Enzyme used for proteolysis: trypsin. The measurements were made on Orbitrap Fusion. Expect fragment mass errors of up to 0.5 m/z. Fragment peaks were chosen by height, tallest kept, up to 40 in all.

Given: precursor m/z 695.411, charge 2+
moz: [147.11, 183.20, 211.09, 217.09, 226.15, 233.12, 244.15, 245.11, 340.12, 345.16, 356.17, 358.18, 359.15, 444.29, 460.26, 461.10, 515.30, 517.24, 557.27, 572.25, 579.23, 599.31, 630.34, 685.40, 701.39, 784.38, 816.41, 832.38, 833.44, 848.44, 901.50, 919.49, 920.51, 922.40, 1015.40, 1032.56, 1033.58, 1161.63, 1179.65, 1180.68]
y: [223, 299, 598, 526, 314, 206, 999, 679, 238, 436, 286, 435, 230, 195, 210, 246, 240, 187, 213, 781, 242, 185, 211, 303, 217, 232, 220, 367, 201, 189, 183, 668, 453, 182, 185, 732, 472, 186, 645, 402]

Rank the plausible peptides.
IPFLSFLGGLTPK (0.99)

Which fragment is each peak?
147.11  y1
244.15  y2
345.16  y3
515.30  y5
572.25  y6
685.40  y7
832.38  y8
919.49  y9
460.26  y9^2
1032.56  y10
517.24  y10^2
1179.65  y11
211.09  b2
358.18  b3
226.15  y2-H2O
901.50  y9-H2O
1161.63  y11-H2O
340.12  b3-H2O
183.20  a2
833.44  y8+i
920.51  y9+i
1033.58  y10+i
1180.68  y11+i

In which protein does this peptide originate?
Uncharacterized protein (Tery_4657, Q10VU8), residues 103 to 115.